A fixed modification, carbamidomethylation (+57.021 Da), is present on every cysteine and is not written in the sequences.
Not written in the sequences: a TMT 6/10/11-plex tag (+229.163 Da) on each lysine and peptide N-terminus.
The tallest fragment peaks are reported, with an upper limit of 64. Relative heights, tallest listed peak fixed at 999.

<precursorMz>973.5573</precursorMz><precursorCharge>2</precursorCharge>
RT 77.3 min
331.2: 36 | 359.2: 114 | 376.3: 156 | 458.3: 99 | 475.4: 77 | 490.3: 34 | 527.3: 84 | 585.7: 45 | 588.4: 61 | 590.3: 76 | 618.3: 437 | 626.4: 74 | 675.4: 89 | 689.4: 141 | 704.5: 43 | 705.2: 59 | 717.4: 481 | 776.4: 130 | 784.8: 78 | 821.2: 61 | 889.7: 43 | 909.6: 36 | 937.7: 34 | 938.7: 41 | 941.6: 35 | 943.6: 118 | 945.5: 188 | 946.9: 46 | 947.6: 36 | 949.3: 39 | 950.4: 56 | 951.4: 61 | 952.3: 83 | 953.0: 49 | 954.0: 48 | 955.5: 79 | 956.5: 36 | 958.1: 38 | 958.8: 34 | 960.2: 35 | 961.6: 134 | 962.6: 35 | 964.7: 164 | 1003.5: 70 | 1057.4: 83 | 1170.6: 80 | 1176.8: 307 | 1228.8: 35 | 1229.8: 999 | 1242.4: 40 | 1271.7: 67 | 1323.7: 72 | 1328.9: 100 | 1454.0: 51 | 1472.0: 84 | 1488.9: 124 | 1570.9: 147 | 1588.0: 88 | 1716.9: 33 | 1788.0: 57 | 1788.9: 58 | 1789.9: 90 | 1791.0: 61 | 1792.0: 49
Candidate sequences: {"EVCVPENITSLVK": 0.99}
Mods: only the fixed ones | Chemical formula: C80[13C]8H150N18[15N]2O26S | Theoretical neutral mass: 1945.0960 Da | Intensity explained: 63% | Backbone bonds with an ion: 11 of 12 | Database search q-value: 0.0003 | Source protein: ABC-type organic anion transporter ABCA8B (Abca8b, Q8K440) | Residues: 717-729 | Neutral mass: 1945.100 Da
Identified fragments: a1 (331.2); b1 (359.2); y1 (376.3); b2 (458.3); y2 (475.4); y3 (588.4); a3 (590.3); b3 (618.3); y4 (675.4); a4 (689.4); b4 (717.4); y5 (776.4); y6 (889.7); b6 (943.6); precursor-H2O^2+ (964.7); y7 (1003.5); b7 (1057.4); b8 (1170.6); y9 (1229.8); b9 (1271.7); y10 (1328.9); b11-H2O (1454.0); b11 (1472.0); y11 (1488.9); b12 (1570.9); y12 (1588.0)

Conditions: In terms of species, the sample is from Mus musculus. Experimental condition: material: liver; strain: Collaborative Cross inbred strains (mixed); mixed: 10 Collaborative Cross mice of both sexes plus pooled reference channel. Proteolytic enzyme: trypsin. Fragmentation by CID; spectra measured on Orbitrap Fusion Lumos. Fragments were measured at unit resolution, so match them within 0.5 m/z.